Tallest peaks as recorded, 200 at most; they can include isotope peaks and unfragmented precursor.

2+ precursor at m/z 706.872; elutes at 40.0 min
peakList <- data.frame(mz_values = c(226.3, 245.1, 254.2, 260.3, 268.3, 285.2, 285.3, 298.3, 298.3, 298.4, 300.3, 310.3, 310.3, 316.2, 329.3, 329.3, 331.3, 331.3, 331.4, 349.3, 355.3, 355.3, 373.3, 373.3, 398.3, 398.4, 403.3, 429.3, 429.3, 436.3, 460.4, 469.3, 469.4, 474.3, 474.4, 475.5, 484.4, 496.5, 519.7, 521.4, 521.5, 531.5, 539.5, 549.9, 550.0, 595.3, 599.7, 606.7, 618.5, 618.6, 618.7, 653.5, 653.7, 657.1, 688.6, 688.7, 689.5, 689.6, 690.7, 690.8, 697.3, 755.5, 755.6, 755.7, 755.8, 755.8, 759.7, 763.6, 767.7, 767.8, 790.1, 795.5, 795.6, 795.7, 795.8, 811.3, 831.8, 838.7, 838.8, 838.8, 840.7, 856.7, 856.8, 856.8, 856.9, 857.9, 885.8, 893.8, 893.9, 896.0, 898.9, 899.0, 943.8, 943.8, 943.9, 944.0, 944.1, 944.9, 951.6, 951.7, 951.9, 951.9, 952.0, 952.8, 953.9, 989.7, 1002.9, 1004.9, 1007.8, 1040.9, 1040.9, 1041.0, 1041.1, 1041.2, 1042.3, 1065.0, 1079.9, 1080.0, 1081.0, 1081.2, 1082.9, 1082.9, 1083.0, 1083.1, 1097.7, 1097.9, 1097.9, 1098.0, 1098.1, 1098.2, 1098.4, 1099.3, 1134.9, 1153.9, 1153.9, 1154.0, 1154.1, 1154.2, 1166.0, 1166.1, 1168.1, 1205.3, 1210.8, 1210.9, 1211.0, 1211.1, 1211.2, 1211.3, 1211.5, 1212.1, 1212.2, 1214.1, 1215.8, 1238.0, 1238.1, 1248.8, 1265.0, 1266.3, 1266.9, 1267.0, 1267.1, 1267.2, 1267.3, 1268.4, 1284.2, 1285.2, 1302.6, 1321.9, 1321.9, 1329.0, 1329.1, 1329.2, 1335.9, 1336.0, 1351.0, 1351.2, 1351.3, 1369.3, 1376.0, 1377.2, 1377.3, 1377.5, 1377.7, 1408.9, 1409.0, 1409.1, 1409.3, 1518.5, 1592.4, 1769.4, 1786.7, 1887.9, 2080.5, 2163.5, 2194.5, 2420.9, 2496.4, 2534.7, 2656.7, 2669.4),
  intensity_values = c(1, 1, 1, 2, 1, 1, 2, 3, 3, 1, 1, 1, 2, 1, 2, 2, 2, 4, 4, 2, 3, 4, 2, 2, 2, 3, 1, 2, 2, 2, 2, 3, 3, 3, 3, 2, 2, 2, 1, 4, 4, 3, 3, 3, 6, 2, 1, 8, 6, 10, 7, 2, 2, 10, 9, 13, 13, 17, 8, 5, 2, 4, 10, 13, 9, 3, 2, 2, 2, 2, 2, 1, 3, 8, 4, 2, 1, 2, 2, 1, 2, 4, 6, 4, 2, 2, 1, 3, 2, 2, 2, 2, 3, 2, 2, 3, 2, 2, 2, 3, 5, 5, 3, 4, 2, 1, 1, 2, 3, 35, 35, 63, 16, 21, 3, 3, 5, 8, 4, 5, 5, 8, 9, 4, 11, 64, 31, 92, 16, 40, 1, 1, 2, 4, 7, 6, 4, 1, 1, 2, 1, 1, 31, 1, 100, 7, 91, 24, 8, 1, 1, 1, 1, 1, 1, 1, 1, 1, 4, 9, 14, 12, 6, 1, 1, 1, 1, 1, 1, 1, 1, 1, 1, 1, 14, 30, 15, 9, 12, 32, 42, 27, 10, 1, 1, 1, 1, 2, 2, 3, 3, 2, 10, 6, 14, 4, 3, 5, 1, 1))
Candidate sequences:
#1 TTIGPSTHSAEAIK	0.90
Modified residues: none; Elemental formula: C60H101N17O22; Intensity explained: 24%; Bonds covered: 12 of 13; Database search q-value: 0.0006; Protein: Pyruvate kinase (pyk, A0AAE2JT26); Measured neutral mass: 1411.729 Da; Peptide ends: one end was not made by the enzyme; Order taken from the database: none
Fragment ions: 331.4 y3; 460.4 y4; 531.5 y5; 618.6 y6; 755.7 y7; 856.8 y8; 943.8 y9; 1041.0 y10; 1098.0 y11; 1211.0 y12; 795.7 b8; 1082.9 b11; 1153.9 b12; 1267.1 b13; 838.7 y8-H2O; 1080.0 y11-H2O; 539.5 b6-H2O; 767.7 a8

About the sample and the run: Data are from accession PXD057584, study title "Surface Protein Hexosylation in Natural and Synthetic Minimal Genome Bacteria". Species in the dataset: Mycoplasmoides genitalium G37 and Mycoplasma mycoides subsp. capri str. GM12. Sample details: strain: JCVI-Syn3A; material: membrane-enriched cell fraction; genotype: synthetic minimal genome; medium: SP4 medium with 3 mg/mL maltose; time: stationary phase; extract: trypsin/Lys-C digest, C18 cleanup. The protease used was trypsin. Instrument = LTQ Orbitrap Velos Pro. The fragment scans are low resolution (about ±0.5 m/z).